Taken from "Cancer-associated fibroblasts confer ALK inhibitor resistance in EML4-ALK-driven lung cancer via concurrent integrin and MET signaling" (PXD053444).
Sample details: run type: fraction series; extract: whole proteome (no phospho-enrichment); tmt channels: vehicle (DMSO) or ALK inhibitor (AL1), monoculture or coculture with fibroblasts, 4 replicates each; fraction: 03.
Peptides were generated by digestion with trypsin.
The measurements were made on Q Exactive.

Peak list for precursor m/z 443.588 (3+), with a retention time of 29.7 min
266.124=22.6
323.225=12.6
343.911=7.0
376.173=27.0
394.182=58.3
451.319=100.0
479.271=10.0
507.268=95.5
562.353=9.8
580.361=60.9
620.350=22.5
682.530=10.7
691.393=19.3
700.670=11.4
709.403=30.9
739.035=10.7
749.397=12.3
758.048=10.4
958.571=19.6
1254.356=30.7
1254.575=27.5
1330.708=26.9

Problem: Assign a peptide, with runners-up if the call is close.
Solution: HQQLLEEK[TMTpro]
Confidence: 0.99

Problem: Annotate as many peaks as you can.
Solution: 266.124 is b(2), 376.173 is b(3)-18, 394.182 is b(3), 451.319 is y(1), 479.271 is a(4), 507.268 is b(4), 562.353 is y(2)-18, 580.361 is y(2), 620.350 is b(5), 691.393 is y(3)-18, 709.403 is y(3), 749.397 is b(6)

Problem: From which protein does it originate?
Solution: Myosin-10 (MYH10, P35580), residues 882 to 889.

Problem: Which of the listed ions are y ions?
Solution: y1, y2 and y3.

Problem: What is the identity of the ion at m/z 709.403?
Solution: You are looking at y(3) at m/z 709.403, which corresponds to the last 3 residues (EEK), charge 1+.